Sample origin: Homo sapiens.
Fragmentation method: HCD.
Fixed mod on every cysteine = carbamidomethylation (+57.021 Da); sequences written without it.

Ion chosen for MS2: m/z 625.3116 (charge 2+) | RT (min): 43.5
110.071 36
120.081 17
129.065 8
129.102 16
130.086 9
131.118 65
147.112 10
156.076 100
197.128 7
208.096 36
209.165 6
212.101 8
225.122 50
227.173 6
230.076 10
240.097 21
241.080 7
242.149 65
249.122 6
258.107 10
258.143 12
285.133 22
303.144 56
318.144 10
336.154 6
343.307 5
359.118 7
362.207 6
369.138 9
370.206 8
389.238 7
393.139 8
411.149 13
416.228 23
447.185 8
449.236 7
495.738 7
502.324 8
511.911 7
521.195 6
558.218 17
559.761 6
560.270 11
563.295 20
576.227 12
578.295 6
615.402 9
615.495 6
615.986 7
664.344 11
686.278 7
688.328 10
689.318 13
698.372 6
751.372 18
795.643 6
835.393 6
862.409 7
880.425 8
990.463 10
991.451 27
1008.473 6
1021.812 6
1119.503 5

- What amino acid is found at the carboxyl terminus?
  Histidine, written H.

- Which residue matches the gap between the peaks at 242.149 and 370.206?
  gap=128.057; residue=glutamine (Q); residue mass=128.059

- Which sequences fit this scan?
  LQQESTFLFH (0.99)

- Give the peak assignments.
  156.076  y1
242.149  b2
303.144  y2
225.122  b2-NH3
110.071  imm(H)
991.451  y8-NH3
416.228  y3
285.133  y2-H2O
240.097  int QE-H2O
563.295  y4
751.372  y6
120.081  imm(F)
664.344  y5
258.107  int QE
990.463  y8-H2O
318.144  int STF-H2O
370.206  b3
495.738  y8-H2O++
449.236  int STFL
862.409  y7-H2O
362.207  int TFL
559.761  y9-H2O++
336.154  int STF
249.122  int TF
1008.473  y8
1119.503  y9-NH3